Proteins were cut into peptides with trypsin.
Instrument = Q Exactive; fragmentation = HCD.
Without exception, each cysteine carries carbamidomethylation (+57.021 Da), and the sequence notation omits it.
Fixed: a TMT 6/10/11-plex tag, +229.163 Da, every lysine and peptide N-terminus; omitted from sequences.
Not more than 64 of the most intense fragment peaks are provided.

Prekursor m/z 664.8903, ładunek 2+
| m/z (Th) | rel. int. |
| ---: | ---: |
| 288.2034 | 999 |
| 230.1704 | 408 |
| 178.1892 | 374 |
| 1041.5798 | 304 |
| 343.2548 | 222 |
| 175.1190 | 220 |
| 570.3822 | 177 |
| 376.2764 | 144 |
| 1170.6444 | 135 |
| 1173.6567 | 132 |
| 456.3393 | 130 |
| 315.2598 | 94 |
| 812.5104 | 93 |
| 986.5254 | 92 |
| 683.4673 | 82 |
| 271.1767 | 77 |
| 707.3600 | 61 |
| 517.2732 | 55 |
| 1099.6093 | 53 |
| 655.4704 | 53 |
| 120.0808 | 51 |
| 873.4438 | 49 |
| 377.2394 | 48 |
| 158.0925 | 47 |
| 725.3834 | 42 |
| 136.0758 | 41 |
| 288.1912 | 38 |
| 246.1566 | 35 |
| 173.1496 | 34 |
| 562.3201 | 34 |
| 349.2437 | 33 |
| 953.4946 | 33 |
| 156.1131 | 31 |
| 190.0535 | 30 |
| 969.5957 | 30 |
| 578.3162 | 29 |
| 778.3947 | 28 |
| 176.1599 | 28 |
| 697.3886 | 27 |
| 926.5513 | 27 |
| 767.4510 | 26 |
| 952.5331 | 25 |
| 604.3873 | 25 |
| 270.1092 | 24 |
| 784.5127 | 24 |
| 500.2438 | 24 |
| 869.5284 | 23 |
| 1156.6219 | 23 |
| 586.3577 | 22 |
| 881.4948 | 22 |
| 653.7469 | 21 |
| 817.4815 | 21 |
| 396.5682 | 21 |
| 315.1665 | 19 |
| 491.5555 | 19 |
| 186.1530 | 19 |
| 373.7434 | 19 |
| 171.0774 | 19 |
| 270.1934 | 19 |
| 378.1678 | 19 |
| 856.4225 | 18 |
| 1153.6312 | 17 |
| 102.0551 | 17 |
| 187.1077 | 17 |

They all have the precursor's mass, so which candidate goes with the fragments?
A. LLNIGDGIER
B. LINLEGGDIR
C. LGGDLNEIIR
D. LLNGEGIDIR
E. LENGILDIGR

B fits best.

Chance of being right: 99%
Peak labels: 288.20: y2 | 230.17: cleaved tag | 1041.58: b8 | 343.25: b1 | 175.12: y1 | 570.38: b3 | 456.34: b2 | 315.26: a1 | 812.51: b5 | 986.53: y9 | 683.47: b4 | 271.18: y2-NH3 | 517.27: y5 | 655.47: a4 | 873.44: y8 | 158.09: y1-NH3 | 926.55: b7 | 784.51: a5 | 500.24: y5-NH3 | 869.53: b6 | 270.19: y2-H2O | 856.42: y8-NH3 | 102.06: immonium E